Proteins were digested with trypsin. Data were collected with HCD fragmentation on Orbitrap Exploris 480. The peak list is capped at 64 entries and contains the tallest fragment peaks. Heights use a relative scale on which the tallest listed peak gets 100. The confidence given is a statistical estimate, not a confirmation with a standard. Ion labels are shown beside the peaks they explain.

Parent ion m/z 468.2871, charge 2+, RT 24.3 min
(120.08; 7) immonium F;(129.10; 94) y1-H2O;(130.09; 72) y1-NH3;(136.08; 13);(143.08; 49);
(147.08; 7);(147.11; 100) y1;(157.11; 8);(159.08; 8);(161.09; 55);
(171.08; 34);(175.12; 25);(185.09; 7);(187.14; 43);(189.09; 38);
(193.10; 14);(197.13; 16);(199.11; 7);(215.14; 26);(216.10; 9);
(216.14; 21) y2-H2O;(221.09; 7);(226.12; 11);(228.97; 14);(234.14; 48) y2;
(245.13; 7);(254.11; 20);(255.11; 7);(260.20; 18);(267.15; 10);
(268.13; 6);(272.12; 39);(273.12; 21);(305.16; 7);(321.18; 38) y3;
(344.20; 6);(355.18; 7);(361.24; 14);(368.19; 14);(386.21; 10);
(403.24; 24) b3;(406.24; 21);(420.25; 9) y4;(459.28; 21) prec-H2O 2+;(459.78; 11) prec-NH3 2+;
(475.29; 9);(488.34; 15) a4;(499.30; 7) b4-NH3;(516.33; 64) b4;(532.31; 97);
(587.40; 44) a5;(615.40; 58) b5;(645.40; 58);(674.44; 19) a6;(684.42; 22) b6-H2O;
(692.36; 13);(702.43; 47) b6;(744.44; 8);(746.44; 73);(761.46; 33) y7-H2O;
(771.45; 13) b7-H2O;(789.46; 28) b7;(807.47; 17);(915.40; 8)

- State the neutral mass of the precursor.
  The value is 934.560 Da, the product of (m/z − 1.00728) and 2.

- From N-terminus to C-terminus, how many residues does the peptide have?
  The peptide is 8 residues long.

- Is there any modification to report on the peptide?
  The answer is no.

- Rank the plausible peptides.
  RFVIVSSK (99%)